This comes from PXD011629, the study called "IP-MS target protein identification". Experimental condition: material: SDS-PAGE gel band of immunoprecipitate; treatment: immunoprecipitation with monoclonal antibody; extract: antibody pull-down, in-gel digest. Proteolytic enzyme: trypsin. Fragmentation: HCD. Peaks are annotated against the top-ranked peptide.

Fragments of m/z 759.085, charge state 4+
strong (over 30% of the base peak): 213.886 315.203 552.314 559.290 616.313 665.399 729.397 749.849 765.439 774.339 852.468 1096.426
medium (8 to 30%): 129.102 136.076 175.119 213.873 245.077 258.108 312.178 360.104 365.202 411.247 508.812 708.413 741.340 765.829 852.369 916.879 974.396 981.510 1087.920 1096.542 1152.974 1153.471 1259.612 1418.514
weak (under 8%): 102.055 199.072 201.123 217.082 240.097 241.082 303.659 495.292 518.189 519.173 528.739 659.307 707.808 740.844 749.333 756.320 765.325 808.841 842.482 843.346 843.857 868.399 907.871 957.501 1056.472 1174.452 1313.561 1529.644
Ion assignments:
102.06	immonium E
129.10	y1-18
199.07	internal-TD-18
201.12	y2-17
217.08	internal-TD
245.08	internal-ED
315.20	y3
360.10	internal-DED
365.20	y7^2+
495.29	y5-64
528.74	b10^2+
552.31	y6-64
559.29	y5
616.31	y6
659.31	b6
665.40	y7-64
707.81	b13^2+
729.40	y7
756.32	b7-18
765.33	b14^2+
774.34	b7
808.84	b15^2+
842.48	y8
843.35	b16-18^2+
852.37	b16^2+
907.87	b17-18^2+
916.88	b17^2+
957.50	y9
974.40	b18^2+
1056.47	b10
1087.92	b20-17^2+
1096.43	b20^2+
1152.97	b21^2+
1153.47	b21^2+ M+1
1313.56	b12
1529.64	b14
Match: SDKGRDDPGQQETDSSEDEDIIGPM[Oxidation]PAK
Match probability: 99%
Modified residues: oxidation on M25 | Molecular formula: C121H193N35O54S | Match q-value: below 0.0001 | Protein match: GPALPP motifs-containing protein 1 (GPALPP1, Q8IXQ4) | Protein positions: 126-153 | Protein's organism: Homo sapiens | Order taken from the database: S1-D6, P8-Q10, Q11-E12, P24-M25, P26-K28
Likely interfering peptide: QEYDESGPSIVHR/2 at m/z 758.85, with y1 175.12, b2 258.11, y2 312.18, y3 411.25, y6 708.41, y7 765.44, y8 852.47, y9 981.51, y10 1096.54